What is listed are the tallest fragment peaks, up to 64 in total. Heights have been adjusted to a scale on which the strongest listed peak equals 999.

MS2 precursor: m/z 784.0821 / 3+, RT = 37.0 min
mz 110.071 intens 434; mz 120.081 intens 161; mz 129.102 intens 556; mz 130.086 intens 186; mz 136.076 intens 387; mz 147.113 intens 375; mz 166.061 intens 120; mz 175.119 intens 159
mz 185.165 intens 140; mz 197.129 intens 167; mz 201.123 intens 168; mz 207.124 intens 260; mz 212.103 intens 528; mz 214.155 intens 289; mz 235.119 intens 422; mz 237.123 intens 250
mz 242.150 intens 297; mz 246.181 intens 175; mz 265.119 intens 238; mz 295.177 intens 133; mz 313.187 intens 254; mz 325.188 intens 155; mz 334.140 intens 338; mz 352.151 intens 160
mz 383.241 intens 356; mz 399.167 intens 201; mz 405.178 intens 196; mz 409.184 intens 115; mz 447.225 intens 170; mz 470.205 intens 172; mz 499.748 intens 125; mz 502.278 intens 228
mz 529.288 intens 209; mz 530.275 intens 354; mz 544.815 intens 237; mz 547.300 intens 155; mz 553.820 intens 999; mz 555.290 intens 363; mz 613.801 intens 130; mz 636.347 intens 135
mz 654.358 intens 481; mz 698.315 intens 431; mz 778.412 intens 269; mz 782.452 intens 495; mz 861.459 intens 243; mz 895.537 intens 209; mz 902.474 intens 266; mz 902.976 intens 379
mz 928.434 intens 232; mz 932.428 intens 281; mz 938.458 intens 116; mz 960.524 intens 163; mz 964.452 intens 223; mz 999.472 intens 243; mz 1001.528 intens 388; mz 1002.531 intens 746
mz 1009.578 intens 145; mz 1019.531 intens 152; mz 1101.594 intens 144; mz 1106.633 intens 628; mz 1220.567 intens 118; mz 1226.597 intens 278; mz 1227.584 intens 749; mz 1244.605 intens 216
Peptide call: QLAPHPWDALDPNLKVGDHVK
Confidence in the match: high, 99%
Precursor mass error: +0.6 ppm; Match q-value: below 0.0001; Stretches of unproven order: Q1-L2, P4-H5, P6-D11, G17-D18
Fragment annotation:
| m/z | ion |
|---|---|
| 110.071 | H immonium |
| 129.102 | y_1-H2O |
| 130.086 | y_1-NH3 |
| 147.113 | y_1 |
| 207.124 | int(PH-CO) |
| 212.103 | int(PN) |
| 214.155 | a_2 |
| 235.119 | int(PH) |
| 242.150 | b_2 |
| 246.181 | y_2 |
| 295.177 | b_3-H2O |
| 313.187 | b_3 |
| 325.188 | int(PNL) |
| 383.241 | y_3 |
| 399.167 | int(PWD) |
| 409.184 | int(VGDH) |
| 470.205 | int(PWDA) |
| 499.748 | b_9-H2O^2+ |
| 529.288 | b_5-H2O |
| 530.275 | b_5-NH3 |
| 544.815 | y_10-H2O^2+ |
| 547.300 | b_5 |
| 553.820 | y_10^2+ |
| 555.290 | y_5 |
| 613.801 | b_11-H2O^2+ |
| 636.347 | y_6-H2O |
| 654.358 | y_6 |
| 698.315 | int(PWDALD) |
| 778.412 | prec-NH3^3+ |
| 782.452 | y_7 |
| 895.537 | y_8 |
| 902.474 | y_16^2+ |
| 902.976 | y_16^2+ 13C |
| 928.434 | b_8-NH3 |
| 999.472 | b_9-NH3 |
| 1009.578 | y_9 |
| 1019.531 | y_18^2+ |
| 1106.633 | y_10 |
| 1226.597 | b_11-H2O |
| 1227.584 | b_11-NH3 |
| 1244.605 | b_11 |

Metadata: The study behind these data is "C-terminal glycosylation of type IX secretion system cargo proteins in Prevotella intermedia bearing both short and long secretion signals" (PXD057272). Species sampled: Prevotella intermedia ATCC 25611 = DSM 20706. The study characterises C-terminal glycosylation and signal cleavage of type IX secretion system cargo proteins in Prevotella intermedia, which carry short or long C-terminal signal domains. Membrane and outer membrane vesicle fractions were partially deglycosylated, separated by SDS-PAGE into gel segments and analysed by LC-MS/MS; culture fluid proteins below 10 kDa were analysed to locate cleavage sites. Recorded for this sample: strain: ATCC 25611; medium: brain-heart infusion and tryptic soy broth with hemin, vitamin K and cysteine; time: 24 h growth. Protein digestion was performed with trypsin. Instrument = Orbitrap Fusion Lumos.